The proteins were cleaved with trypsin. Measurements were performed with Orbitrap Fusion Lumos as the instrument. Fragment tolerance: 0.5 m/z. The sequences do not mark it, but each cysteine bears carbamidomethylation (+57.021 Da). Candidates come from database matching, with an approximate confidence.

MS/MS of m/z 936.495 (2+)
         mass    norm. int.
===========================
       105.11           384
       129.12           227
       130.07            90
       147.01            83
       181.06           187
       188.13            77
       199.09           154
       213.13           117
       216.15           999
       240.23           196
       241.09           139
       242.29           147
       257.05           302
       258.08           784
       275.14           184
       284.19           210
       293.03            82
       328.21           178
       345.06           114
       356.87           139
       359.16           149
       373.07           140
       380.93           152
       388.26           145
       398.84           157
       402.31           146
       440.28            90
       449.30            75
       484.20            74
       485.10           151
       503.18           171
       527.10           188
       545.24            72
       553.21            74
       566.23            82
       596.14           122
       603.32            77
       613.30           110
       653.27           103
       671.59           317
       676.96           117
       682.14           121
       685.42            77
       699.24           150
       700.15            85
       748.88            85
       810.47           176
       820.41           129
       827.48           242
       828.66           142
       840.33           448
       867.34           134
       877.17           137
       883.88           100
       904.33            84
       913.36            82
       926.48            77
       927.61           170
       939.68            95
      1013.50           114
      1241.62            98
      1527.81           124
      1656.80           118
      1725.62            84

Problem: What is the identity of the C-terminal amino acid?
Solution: Lysine, written K.

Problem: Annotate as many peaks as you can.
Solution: 129.12 [y1-H2O], 147.01 [y1], 188.13 [a2], 199.09 [b2-NH3], 216.15 [b2], 257.05 [y2-H2O], 258.08 [y2-NH3], 275.14 [y2], 328.21 [b3-NH3], 345.06 [b3], 388.26 [y3], 402.31 [b4], 485.10 [b5-H2O], 503.18 [b5], 603.32 [a6], 613.30 [b6-H2O], 671.59 [y6], 685.42 [y12++], 810.47 [y7-NH3], 827.48 [y7], 828.66 [y7 13C], 926.48 [y8], 927.61 [p-H2O++], 1013.50 [y9], 1241.62 [y11], 1527.81 [y14], 1656.80 [y15]

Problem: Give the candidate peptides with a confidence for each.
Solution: SQEGTQEVSVRPSVIQK (almost certain, 99%)

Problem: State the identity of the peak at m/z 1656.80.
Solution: For m/z 1656.80, the assignment is y15: the last 15 residues (EGTQEVSVRPSVIQK), charge 1+.

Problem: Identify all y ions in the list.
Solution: y1, y2, y3, y6, y7, y8, y9, y11, y12, y14 and y15.